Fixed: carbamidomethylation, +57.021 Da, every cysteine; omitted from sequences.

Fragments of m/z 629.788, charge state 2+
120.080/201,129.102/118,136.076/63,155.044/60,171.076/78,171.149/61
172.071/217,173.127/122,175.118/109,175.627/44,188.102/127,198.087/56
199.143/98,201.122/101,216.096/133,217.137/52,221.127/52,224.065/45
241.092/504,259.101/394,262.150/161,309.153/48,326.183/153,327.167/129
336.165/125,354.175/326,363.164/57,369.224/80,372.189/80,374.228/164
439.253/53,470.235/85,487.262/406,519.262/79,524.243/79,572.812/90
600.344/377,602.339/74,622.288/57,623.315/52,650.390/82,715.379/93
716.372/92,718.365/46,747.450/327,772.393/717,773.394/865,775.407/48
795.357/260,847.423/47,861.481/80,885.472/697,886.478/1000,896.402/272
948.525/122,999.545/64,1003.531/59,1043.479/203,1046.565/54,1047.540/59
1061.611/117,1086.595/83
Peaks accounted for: 120.080 -> imm. F, 175.118 -> y1, 188.102 -> a2, 198.087 -> b2-H2O, 216.096 -> b2, 262.150 -> y2, 363.164 -> b3, 524.243 -> y4, 623.315 -> y5, 795.357 -> y7, 896.402 -> y8, 1043.479 -> y9
Proposed peptide: NTFTGDVFDSR, very high, 99%
Modified residues: none | Calculated monoisotopic mass: 1257.5626 Da | Intensity explained: 16% | Bonds covered: 7 of 10 | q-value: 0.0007 | Source protein: INTegrator complex Subunit homolog (ints-2, E5QCH1) | Location: 655-665 | Taxon: Caenorhabditis elegans | Measured neutral mass: 1257.561 Da

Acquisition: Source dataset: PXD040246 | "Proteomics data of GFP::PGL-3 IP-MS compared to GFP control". The analysed material came from Caenorhabditis elegans. Sample conditions: material: embryos; treatment: heat stress (26 °C); extract: GFP-Trap immunoprecipitation. Proteins were cut into peptides with trypsin. Instrument used: Orbitrap Exploris 480. Fragmentation used: HCD.